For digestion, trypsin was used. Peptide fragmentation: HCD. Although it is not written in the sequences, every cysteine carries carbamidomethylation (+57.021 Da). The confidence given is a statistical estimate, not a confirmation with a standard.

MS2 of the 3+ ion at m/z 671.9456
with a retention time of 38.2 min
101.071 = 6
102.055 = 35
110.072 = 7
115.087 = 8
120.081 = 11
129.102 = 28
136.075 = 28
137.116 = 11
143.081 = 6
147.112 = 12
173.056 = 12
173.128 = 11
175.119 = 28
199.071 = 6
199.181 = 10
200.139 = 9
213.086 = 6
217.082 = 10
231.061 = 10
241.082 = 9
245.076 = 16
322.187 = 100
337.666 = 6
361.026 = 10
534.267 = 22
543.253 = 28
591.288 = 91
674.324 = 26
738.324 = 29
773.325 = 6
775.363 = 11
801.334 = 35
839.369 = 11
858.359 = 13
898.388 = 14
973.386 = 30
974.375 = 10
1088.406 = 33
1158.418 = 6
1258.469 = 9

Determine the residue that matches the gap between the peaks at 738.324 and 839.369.
Between the peaks lies a gap of 101.045, matching threonine (T), for which the residue mass is 101.048.

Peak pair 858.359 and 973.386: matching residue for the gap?
The spacing comes out at 115.027. That corresponds to aspartate (D), residue mass 115.027.

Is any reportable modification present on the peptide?
Yes, modified as follows: oxidation on M13.

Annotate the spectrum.
imm(E) = 102.055, a2 = 115.087, imm(F) = 120.081, b2 = 143.081, internal-GD = 173.056, y1 = 175.119, internal-PD = 213.086, internal-ED-CO = 217.082, internal-DD = 231.061, internal-ED = 245.076, y2 = 322.187, y4 = 534.267, b5 = 543.253, y5 = 591.288, y6-CH4SO = 674.324, y6 = 738.324, b7 = 801.334, y7 = 839.369, b8 = 858.359, b9 = 973.386, b10 = 1088.406, b11-NH3 = 1158.418, b12-H2O = 1258.469

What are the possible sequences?
AAREDEEGDDSTM(+15.99)GPDFR, probability 0.99